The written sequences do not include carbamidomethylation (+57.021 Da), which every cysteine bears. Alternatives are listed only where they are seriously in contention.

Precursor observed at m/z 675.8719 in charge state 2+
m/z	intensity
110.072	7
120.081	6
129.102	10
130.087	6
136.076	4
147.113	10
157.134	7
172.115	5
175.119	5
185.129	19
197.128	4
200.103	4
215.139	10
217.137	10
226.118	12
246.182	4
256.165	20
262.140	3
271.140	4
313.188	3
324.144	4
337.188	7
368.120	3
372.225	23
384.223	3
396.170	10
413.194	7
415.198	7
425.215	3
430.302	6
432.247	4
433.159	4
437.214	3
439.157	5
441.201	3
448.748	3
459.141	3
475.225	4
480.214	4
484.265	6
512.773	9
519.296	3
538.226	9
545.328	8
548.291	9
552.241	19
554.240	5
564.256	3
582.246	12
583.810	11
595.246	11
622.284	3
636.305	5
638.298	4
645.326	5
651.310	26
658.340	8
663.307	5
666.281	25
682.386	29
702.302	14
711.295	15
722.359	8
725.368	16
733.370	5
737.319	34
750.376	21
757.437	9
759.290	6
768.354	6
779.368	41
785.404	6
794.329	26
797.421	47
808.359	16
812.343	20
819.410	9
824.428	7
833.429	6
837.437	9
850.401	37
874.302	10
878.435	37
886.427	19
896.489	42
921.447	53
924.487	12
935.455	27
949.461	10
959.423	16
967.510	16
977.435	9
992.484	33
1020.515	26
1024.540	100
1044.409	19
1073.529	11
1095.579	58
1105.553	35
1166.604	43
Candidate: LAAAGAVDHDALVK
Est. probability: 99%
Close rivals: none close
Chemical formula: C59H99N17O19
Calculated mass: 1349.7303 Da
Precursor error: -0.8 ppm
Cleavages seen: 12 of 13
Protein match: mitochondrial processing peptidase (PPAR00522_LOCUS13793, A0A7S0V6E6)
Protein positions: 242-255
Precursor neutral mass: 1349.729 Da
Termini: one end was not made by the enzyme
Ions assigned:
110.072	immonium H
129.102	y1-H2O
130.087	y1-NH3
147.113	y1
157.134	a2
185.129	b2
200.103	internal-AAG
246.182	y2
256.165	b3
271.140	internal-AAAG
368.120	internal-DHD
384.223	b5
430.302	y4
437.214	internal-HDAL
439.157	internal-DHDA
448.748	y8²⁺
484.265	y9²⁺
512.773	y10²⁺
545.328	y5
548.291	y11²⁺
583.810	y12²⁺
682.386	y6
797.421	y7
896.489	y8
921.447	b10
967.510	y9
992.484	b11
1024.540	y10
1095.579	y11
1105.553	b12
1166.604	y12

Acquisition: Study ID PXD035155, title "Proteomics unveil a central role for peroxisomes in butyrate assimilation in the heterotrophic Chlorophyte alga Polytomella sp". Sample source (organism): Polytomella sp. SAG 198.80. Digestion enzyme: trypsin. The experiment used Q Exactive HF as its mass spectrometer.